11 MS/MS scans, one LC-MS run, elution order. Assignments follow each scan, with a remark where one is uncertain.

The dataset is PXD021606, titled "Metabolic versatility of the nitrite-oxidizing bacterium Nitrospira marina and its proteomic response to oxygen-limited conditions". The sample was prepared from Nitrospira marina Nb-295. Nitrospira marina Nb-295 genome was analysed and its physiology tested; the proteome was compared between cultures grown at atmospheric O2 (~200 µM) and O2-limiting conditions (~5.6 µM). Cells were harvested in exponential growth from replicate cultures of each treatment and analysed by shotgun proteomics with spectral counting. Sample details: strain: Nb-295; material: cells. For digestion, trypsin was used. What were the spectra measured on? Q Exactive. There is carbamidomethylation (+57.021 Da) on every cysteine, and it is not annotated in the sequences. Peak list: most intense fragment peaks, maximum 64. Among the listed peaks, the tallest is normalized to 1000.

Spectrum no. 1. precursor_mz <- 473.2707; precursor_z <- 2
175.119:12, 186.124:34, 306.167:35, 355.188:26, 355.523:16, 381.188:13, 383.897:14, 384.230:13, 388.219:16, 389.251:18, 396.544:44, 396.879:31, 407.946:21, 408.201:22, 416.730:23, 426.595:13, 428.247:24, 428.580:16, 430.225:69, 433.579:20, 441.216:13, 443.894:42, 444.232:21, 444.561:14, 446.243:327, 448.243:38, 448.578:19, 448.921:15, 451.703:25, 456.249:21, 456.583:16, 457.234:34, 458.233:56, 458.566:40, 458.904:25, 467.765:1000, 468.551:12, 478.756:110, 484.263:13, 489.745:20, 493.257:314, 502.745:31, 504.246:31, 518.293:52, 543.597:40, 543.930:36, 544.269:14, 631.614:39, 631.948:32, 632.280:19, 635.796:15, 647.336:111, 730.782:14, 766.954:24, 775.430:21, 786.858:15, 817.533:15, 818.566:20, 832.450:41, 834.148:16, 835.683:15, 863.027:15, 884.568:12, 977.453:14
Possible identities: not identified

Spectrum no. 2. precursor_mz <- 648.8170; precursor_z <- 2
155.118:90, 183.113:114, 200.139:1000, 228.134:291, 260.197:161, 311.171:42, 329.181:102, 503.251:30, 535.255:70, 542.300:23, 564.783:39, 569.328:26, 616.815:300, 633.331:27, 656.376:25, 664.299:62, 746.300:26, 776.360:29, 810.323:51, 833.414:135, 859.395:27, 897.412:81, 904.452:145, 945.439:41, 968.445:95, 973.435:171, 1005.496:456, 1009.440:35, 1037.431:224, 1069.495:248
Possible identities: no reliable match

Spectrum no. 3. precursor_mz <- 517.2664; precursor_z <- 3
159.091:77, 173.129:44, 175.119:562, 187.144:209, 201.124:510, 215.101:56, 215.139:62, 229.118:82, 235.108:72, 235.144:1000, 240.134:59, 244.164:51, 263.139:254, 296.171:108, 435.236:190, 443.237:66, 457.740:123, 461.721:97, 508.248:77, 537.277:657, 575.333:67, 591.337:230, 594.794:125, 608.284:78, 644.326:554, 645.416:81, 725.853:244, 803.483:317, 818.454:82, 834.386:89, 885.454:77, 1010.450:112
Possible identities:
1) VYVDGNPVDRPYR: almost certain, 99%
Elemental formula: C69H104N20O21; Precursor error: +5.7 ppm; Backbone bonds with an ion: 7 of 12
Explained peaks:
175.119	y1
435.236	y3
591.337	y4
296.171	y4++
537.277	y9++
594.794	y10++
644.326	y11++
725.853	y12++
263.139	b2
885.454	y7-NH3
443.237	y7-NH3++
235.144	a2
215.101	int(VD)

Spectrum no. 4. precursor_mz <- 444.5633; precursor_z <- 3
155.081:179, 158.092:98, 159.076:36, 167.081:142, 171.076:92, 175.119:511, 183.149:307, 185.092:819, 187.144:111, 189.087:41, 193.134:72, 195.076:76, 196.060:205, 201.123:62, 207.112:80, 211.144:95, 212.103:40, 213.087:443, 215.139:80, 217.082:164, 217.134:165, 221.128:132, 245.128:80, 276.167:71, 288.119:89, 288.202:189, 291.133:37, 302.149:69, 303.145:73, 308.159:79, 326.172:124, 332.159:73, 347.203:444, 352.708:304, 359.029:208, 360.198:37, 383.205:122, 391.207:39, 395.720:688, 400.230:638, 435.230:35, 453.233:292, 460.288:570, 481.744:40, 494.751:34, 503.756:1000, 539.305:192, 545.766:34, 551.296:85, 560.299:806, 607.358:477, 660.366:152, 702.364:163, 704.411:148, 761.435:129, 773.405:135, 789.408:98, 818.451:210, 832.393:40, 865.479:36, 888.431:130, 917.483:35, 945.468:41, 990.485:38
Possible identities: unassigned

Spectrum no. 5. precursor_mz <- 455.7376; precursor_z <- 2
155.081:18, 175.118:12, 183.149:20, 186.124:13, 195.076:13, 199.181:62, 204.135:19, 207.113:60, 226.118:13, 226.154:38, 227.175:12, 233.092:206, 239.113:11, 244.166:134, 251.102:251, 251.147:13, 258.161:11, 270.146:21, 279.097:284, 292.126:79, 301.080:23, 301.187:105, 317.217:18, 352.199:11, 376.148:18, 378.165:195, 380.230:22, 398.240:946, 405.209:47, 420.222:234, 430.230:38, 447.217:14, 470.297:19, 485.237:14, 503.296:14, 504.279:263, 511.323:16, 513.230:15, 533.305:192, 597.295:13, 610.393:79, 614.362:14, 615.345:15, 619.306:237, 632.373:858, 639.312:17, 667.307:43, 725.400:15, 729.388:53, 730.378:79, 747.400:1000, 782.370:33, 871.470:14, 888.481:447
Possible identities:
1) YDVIPGPK, carrying a sodium ion in place of a proton (+21.982 Da) at an undetermined site: highly likely, 90%
Explained peaks:
244.166	y2
301.187	y3
398.240	y4
511.323	y5
610.393	y6
747.400	y7
301.080	b2
513.230	b4
667.307	b6
226.154	y2-H2O
380.230	y4-H2O
729.388	y7-H2O
730.378	y7-NH3
485.237	a4
639.312	a6

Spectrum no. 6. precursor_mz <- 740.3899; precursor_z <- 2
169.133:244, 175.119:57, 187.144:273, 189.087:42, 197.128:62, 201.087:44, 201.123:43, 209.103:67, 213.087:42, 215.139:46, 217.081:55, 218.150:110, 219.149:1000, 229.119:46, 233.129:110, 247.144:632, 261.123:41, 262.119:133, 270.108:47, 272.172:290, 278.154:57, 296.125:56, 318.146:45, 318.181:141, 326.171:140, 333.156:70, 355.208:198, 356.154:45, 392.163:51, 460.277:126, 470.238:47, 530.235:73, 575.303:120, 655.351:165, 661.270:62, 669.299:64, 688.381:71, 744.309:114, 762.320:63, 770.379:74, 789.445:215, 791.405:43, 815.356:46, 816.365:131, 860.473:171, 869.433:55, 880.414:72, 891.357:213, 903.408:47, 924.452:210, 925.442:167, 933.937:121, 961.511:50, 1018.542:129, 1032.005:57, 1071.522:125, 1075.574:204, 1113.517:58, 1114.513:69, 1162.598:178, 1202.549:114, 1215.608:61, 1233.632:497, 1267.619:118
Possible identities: no peptide assigned

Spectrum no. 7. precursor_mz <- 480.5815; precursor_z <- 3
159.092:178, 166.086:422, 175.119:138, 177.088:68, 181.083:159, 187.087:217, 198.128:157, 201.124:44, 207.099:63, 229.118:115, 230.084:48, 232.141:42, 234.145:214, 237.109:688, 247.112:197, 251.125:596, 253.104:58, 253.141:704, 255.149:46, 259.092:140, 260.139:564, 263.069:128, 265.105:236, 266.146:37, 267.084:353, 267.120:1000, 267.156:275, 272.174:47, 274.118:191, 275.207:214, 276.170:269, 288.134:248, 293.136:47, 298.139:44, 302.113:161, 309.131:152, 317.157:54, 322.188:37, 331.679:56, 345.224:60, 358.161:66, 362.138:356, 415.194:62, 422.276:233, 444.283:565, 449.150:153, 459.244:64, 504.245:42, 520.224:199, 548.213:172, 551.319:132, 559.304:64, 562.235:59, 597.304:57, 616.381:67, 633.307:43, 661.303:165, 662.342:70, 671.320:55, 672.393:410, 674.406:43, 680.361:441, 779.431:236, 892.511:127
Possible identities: no confident match

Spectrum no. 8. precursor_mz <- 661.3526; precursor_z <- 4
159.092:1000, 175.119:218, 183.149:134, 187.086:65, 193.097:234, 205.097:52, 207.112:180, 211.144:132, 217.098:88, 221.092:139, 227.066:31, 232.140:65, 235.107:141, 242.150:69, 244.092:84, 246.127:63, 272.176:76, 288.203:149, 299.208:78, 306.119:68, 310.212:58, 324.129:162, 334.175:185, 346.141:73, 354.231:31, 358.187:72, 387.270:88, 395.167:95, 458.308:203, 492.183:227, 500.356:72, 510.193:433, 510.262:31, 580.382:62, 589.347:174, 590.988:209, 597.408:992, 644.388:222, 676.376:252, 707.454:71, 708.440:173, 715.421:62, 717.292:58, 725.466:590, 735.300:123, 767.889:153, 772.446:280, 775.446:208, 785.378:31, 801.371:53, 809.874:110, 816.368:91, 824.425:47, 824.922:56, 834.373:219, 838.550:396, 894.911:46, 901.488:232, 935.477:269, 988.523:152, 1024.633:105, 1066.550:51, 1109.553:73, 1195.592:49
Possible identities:
1) EKDGYDPGAVTTGLQGDVIQPLVLR as its M+1 isotope: highly likely, 85%
Elemental formula: C116H189N31O39; Backbone bonds with an ion: 8 of 24
Explained peaks:
175.119	y1
288.203	y2
387.270	y3
500.356	y4
597.408	y5
299.208	y5++
725.466	y6
838.550	y7
187.086	b3++
580.382	y5-NH3
708.440	y6-NH3
310.212	int(PLV)

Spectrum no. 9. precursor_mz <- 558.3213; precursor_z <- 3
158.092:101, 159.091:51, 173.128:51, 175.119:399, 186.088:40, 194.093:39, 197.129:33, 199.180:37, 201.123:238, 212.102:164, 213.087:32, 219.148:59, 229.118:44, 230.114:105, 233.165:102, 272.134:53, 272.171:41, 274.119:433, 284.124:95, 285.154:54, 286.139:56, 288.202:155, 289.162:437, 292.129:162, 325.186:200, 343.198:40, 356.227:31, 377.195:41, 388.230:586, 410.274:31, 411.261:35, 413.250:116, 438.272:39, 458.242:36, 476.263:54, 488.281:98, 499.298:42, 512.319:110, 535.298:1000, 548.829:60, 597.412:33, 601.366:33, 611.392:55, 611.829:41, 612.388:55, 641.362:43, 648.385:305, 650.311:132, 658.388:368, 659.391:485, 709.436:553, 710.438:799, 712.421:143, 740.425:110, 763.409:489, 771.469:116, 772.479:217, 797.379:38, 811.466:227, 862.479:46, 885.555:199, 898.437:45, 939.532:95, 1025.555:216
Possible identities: no confident match

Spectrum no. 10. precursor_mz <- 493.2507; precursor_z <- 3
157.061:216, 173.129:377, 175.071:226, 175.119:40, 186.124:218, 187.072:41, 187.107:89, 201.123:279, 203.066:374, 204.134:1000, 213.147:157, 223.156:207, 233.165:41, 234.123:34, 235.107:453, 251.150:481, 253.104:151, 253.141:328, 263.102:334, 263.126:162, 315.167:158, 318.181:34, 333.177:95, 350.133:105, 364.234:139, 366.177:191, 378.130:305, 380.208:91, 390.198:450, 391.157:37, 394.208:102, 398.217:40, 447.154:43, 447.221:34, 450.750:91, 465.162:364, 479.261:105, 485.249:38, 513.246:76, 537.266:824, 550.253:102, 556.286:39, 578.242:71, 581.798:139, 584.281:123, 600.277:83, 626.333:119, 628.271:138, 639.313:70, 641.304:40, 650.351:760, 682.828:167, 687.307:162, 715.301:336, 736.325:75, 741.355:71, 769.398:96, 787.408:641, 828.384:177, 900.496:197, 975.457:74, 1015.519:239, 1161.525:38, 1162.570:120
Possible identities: unknown

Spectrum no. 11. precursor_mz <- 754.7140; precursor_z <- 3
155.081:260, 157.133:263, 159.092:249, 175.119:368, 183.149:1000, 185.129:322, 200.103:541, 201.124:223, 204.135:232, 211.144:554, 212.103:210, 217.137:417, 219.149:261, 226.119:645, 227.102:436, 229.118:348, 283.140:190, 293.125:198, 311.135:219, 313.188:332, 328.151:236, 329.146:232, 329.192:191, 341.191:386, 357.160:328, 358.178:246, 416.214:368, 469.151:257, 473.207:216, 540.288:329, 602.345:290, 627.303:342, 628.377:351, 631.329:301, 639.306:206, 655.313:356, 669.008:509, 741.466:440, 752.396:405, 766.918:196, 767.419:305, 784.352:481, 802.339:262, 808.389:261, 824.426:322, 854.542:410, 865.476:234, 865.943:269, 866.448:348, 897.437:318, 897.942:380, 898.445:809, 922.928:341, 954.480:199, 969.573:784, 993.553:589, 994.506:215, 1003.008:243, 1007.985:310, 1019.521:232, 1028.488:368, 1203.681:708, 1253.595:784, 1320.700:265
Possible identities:
1) AGEPLM(ox)DGSANPHDILDVLGPK: highly likely, 90%
Elemental formula: C97H156N26O34S; Precursor error: +9.0 ppm; Backbone bonds with an ion: 10 of 21
Explained peaks:
628.377	y6
741.466	y7
854.542	y8
969.573	y9
1203.681	y11
602.345	y11++
766.918	y15++
824.426	y16++
897.942	y17++
954.480	y18++
1003.008	y19++
669.008	y19+++
865.943	y17-CH4SO++
994.506	y19-NH3++
767.419	y15++ 13C
866.448	y17-CH4SO++ 13C
898.445	y17++ 13C